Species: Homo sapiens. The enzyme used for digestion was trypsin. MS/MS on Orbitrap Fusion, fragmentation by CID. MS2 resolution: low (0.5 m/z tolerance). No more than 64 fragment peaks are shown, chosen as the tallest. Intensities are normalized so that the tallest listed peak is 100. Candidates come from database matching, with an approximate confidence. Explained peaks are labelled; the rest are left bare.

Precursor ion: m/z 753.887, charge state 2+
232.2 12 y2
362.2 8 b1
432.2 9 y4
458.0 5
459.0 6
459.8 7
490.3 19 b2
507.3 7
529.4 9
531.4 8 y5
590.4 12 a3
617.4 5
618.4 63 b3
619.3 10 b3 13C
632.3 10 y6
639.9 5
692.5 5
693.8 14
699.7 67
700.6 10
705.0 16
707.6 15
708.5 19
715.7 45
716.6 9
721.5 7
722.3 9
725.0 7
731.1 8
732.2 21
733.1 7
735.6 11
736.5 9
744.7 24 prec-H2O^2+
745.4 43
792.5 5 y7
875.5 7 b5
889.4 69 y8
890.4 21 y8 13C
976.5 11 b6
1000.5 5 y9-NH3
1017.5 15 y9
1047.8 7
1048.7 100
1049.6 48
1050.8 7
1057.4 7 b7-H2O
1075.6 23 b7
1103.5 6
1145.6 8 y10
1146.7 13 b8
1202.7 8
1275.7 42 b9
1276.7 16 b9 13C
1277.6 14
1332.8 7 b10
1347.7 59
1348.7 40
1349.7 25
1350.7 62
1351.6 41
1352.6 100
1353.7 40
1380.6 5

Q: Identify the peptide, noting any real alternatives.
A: [TMTpro]-GQQPC[Carbamidomethyl]TVAEGR - 0.99

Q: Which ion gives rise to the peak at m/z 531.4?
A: Ion: y5. m/z: 531.4. Corresponds to the last 5 residues (VAEGR), charge 1+.

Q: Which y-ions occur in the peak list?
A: y2, y4, y5, y6, y7, y8, y9 and y10.